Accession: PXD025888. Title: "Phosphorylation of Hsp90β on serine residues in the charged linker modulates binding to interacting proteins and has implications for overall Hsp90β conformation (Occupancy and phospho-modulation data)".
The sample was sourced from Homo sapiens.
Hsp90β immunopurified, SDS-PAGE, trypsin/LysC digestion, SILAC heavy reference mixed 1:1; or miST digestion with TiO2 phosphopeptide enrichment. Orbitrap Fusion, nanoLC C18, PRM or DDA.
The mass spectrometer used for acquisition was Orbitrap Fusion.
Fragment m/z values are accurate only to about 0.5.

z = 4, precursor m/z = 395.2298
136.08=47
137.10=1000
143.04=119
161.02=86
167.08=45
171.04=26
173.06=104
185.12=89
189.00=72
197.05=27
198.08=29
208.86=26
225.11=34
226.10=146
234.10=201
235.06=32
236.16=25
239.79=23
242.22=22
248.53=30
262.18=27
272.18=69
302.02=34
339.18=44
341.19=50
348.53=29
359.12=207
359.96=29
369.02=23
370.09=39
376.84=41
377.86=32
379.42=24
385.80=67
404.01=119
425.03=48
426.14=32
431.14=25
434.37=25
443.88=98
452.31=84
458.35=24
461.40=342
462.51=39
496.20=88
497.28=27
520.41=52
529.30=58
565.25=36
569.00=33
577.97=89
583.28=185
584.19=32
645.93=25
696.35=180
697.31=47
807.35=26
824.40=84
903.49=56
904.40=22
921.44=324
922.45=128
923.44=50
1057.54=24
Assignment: STVK[Label:13C(6)15N(2)]PK[Label:13C(6)15N(2)]PQLSHSSR[Label:13C(6)15N(4)], probability 99%
Chemical formula: C48[13C]18H114N14[15N]8O21
Theoretical neutral mass: 1576.8896 Da
Intensity explained: 46%
Bonds covered: 12 of 13
Protein's organism: Homo sapiens
Precursor neutral mass: 1576.890 Da
Order not shown by the fragments: S1-T2
Interpreted peaks:
mz,ion
161.02,a2
167.08,y1-H2O
171.04,b2-H2O
185.12,y1
189.00,b2
272.18,y2
341.19,y3-H2O
359.12,y3
359.96,y3 13C
452.31,y8-H2O^2
461.40,y8^2
496.20,y4
497.28,y4 13C
529.30,y9^2
565.25,y5-H2O
577.97,y10^2
583.28,y5
584.19,y5 13C
645.93,y11^2
696.35,y6
807.35,y7-NH3
824.40,y7
903.49,y8-H2O
921.44,y8
922.45,y8 13C
1057.54,y9